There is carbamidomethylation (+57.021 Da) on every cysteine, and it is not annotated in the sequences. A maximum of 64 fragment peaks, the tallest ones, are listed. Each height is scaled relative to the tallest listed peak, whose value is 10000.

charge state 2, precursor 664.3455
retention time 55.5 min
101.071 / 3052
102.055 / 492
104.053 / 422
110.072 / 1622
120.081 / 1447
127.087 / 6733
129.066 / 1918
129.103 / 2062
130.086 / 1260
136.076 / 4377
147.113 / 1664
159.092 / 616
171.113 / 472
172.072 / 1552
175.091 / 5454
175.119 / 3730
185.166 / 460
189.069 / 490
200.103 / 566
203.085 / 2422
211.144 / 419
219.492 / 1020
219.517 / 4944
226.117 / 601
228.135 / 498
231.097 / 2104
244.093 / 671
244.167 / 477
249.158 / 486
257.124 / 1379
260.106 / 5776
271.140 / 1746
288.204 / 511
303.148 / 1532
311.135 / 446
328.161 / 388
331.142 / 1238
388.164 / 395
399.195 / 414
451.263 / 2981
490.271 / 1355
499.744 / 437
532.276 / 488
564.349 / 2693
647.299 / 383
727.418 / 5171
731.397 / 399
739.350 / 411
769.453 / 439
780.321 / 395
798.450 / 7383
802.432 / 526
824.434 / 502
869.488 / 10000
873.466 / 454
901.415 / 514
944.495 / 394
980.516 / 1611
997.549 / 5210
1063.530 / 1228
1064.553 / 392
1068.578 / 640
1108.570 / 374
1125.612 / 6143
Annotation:
* 101.071 = imm Q
* 104.053 = imm M
* 129.066 = int GA
* 136.076 = imm Y
* 175.091 = a(2)
* 175.119 = y(1)
* 189.069 = int MG
* 200.103 = int AQ
* 203.085 = b(2)
* 257.124 = int GAQ
* 260.106 = b(3)
* 271.140 = int AQA
* 288.204 = y(2)
* 303.148 = a(4)
* 328.161 = int GAQA
* 331.142 = b(4)
* 388.164 = int MGAQ
* 451.263 = y(3)
* 564.349 = y(4)
* 727.418 = y(5)
* 798.450 = y(6)
* 869.488 = y(7)
* 980.516 = y(8)-NH3
* 997.549 = y(8)
* 1068.578 = y(9)
* 1108.570 = y(10)-NH3
* 1125.612 = y(10)
What it could be:
1) AMGAQAAYIYIR	99%
Precursor error: +0.8 ppm; Matched intensity: 67%; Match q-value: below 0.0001; Source protein: NADH dehydrogenase [ubiquinone] flavoprotein 1, mitochondrial (ND-51, Q9VMI3); Location: 163-174; Species: Drosophila melanogaster; Observed mass: 1326.676 Da; Residues the ladder does not order: A1-M2

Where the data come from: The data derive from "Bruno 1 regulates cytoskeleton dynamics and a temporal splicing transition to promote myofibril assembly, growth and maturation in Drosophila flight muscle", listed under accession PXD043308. Sample: Drosophila melanogaster. Sample conditions: material: flight muscle. Peptides were produced with trypsin as the protease. Fragmentation by HCD; spectra measured on Q Exactive HF.